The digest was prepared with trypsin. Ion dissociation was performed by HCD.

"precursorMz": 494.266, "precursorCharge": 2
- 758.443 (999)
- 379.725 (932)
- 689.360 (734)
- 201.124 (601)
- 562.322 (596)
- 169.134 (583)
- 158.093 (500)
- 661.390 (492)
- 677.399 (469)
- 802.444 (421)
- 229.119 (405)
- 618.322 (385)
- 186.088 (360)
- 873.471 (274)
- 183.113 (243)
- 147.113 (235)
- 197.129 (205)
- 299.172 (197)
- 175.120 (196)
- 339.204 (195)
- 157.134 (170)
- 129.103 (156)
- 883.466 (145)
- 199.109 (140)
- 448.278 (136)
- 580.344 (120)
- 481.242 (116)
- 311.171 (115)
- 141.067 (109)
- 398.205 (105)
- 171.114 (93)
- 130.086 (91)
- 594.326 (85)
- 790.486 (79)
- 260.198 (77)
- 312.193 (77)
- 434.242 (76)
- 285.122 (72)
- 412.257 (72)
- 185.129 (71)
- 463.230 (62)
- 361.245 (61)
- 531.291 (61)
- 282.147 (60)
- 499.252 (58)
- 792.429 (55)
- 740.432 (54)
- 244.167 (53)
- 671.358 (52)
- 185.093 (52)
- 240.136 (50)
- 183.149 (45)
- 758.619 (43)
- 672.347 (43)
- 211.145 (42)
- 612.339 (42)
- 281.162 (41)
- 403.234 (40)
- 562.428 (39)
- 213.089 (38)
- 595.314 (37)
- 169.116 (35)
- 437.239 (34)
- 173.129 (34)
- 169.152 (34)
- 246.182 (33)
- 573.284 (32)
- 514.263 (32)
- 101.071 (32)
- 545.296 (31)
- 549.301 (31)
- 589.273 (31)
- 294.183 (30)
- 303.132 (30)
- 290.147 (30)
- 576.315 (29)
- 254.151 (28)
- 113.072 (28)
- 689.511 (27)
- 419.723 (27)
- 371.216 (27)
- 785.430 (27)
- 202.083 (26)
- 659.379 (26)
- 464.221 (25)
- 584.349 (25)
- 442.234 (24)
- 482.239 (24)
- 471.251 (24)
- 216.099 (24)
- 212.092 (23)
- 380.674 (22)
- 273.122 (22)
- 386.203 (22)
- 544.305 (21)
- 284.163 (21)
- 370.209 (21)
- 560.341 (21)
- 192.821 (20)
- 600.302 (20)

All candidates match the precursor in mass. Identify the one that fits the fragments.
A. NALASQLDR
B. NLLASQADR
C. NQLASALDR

Candidate A, NALASQLDR. Series b and y, matched ions: 11 for A, 5 for B and 6 for C.

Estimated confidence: 0.99
Peaks accounted for: 175.120 -> y1, 290.147 -> y2, 403.234 -> y3, 531.291 -> y4, 618.322 -> y5, 689.360 -> y6, 802.444 -> y7, 437.239 -> y8++, 186.088 -> b2, 299.172 -> b3, 370.209 -> b4, 273.122 -> y2-NH3, 386.203 -> y3-NH3, 514.263 -> y4-NH3, 281.162 -> b3-H2O, 282.147 -> b3-NH3, 158.093 -> a2, 101.071 -> immonium Q
Looks chimeric with: IDPVNSTLK/2 at m/z 493.78, with 147.113 -> y1, 229.119 -> b2, 260.198 -> y2, 361.245 -> y3, 448.278 -> y4, 562.322 -> y5, 661.390 -> y6, 758.443 -> y7, 873.471 -> y8